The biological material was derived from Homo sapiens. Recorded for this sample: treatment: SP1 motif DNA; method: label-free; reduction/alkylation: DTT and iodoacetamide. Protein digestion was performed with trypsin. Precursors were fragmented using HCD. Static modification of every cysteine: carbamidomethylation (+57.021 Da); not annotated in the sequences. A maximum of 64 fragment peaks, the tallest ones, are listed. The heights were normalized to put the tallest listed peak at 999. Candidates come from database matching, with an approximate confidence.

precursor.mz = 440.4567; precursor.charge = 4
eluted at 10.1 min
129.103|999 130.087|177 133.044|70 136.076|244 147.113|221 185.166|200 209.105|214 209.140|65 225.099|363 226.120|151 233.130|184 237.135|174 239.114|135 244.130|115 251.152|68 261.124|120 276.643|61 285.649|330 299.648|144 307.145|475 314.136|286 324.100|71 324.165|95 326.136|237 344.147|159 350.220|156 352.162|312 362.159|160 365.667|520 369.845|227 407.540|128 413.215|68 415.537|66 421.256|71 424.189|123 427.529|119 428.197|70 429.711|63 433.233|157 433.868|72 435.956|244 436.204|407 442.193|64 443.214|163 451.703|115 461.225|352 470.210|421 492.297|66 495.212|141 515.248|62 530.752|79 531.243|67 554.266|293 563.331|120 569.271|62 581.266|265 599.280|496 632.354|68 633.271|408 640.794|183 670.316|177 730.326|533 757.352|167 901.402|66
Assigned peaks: 147.113 (y1) | 307.145 (y2) | 470.210 (y3) | 633.271 (y4) | 730.326 (y5) | 365.667 (y5^2) | 429.711 (y6^2) | 530.752 (y8^2) | 581.266 (y9^2) | 225.099 (b2) | 362.159 (b3) | 461.225 (b4) | 299.648 (b5^2) | 901.402 (b8) | 515.248 (b9^2) | 129.103 (y1-H2O) | 130.087 (y1-NH3) | 640.794 (y10-H2O^2) | 344.147 (b3-H2O) | 443.214 (b4-H2O) | 442.193 (b8-H2O^2) | 433.233 (a4) | 435.956 (p-H2O^4) | 436.204 (p-NH3^4) | 209.140 (int. HV-CO) | 233.130 (int. PY-CO) | 237.135 (int. HV) | 239.114 (int. HT) | 244.130 (int. DK) | 261.124 (int. PY) | 324.100 (int. YC) | 424.189 (int. PYY) | 133.044 (immonium C(cam)) | 136.076 (immonium Y)
Rank 1: HSHVHTSDKPYYCK
Est. probability: 99%
Also possible: -
Formula: C77H111N23O23S
Error: +1.9 ppm
Taxon: Homo sapiens
Precursor neutral mass: 1757.798 Da
Stretches of unproven order: H1-S2, S7-D8